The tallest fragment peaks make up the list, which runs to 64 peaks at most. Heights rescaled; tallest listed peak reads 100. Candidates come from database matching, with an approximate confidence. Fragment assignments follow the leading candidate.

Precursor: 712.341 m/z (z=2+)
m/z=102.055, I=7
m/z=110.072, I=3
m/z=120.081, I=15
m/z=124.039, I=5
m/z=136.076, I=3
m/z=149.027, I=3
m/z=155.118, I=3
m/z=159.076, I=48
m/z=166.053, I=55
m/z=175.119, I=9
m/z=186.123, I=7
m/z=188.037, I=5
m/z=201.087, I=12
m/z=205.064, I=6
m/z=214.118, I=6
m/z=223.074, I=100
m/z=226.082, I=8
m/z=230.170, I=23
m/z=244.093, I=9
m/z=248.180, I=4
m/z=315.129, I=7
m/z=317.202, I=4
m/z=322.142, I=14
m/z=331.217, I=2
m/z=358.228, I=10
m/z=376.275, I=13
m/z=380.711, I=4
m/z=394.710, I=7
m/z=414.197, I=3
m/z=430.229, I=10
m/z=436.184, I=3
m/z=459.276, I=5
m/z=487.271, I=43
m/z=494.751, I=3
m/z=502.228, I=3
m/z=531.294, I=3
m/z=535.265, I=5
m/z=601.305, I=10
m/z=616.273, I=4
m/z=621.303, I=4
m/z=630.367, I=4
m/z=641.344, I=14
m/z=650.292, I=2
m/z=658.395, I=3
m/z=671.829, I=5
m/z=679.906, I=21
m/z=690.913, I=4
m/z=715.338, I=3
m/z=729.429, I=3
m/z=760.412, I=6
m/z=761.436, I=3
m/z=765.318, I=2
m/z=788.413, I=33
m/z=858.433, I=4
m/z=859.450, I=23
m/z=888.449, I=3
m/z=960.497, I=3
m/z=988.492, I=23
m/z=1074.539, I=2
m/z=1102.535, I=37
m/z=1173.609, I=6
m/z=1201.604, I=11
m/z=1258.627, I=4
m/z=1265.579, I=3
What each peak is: 166.053 [y1], 223.074 [y2], 322.142 [y3], 436.184 [y4], 358.228 [b1], 487.271 [b2], 641.344 [b4], 788.413 [b5], 859.450 [b6], 988.492 [b7], 1102.535 [b8], 1201.604 [b9], 1258.627 [b10], 159.076 [y2-CH4SO], 205.064 [y2-H2O], 765.318 [y7-H2O], 459.276 [a2], 960.497 [a7], 1074.539 [a8], 1173.609 [a9], 186.123 [int(NV-CO)], 201.087 [int(AE)], 214.118 [int(NV)], 226.082 [int(EN-H2O)], 244.093 [int(EN)], 315.129 [int(AEN)], 414.197 [int(AENV)], 502.228 [int(PGFAE)], 616.273 [int(PGFAEN)], 102.055 [immonium E], 120.081 [immonium F], 230.170 [whole tag]
Top candidate: [TMT6plex]-QEPGFAENVGM[Oxidation] (confidence 99%)
PTMs: a TMT 6/10/11-plex tag on the N-terminus and oxidation on M11 | Elemental formula: C58[13C]4H95N14[15N]O21S | Calculated mass: 1422.6652 Da | Intensity explained: 77% | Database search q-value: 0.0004 | Protein match: Molybdopterin synthase catalytic subunit (DQK91_15015, A0A6P1ZF45) | Taxon: Oceanidesulfovibrio marinus | Observed mass: 1422.667 Da | Peptide ends: one end was not made by the enzyme

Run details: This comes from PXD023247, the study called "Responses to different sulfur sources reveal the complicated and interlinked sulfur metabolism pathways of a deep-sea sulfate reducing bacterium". Taxon: Oceanidesulfovibrio marinus. Recorded for this sample: run type: fraction series; strain: CS1; material: cells. Protease used: trypsin. Data were collected with HCD fragmentation on Q Exactive Plus.